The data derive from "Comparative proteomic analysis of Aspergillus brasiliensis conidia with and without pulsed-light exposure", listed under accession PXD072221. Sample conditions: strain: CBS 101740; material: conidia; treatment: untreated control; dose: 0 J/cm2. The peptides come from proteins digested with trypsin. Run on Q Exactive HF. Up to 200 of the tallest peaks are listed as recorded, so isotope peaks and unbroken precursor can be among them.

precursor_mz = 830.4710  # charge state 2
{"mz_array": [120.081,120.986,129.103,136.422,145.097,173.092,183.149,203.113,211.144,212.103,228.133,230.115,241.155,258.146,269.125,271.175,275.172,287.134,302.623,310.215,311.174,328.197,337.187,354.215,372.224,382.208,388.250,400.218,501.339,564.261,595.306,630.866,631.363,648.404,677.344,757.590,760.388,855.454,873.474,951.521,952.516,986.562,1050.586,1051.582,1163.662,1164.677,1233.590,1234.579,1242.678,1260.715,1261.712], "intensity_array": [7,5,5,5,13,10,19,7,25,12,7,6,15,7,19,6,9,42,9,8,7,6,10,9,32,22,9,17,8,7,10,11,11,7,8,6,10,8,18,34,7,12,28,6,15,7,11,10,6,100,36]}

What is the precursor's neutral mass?
1658.927 Da; that is (m/z − 1.00728) times 2.

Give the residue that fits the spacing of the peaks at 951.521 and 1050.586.
Gap: 99.065 | Match: valine (V) | Residue mass: 99.068

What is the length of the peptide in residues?
It has 16 residues.

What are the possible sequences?
TAGGLPLVSDTFLLQK
Assignment confidence: firm
Not ruled out: none

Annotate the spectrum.
- 120.08: imm F
- 129.10: y1-H2O
- 145.10: a2
- 173.09: b2
- 183.15: internal LP-CO
- 211.14: internal LP
- 212.10: b3-H2O
- 228.13: internal GGL
- 230.12: b3
- 258.15: y2-NH3
- 269.13: b4-H2O
- 275.17: y2
- 287.13: b4
- 310.22: internal PLV
- 372.22: a5
- 382.21: b5-H2O
- 388.25: y3
- 400.22: b5
- 501.34: y4
- 630.87: y11++
- 631.36: y11++ M+1
- 648.40: y5
- 951.52: y8
- 952.52: y8 M+1
- 1050.59: y9
- 1051.58: y9 M+1
- 1163.66: y10
- 1260.72: y11
- 1261.71: y11 M+1

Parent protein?
Catalase core domain-containing protein (ASPBRDRAFT_208500, A0A1L9UDN4), residues 75 to 90.

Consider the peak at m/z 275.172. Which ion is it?
m/z 275.172, ion y2, the last 2 residues (QK), charge 1+.

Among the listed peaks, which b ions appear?
b2, b3, b4 and b5.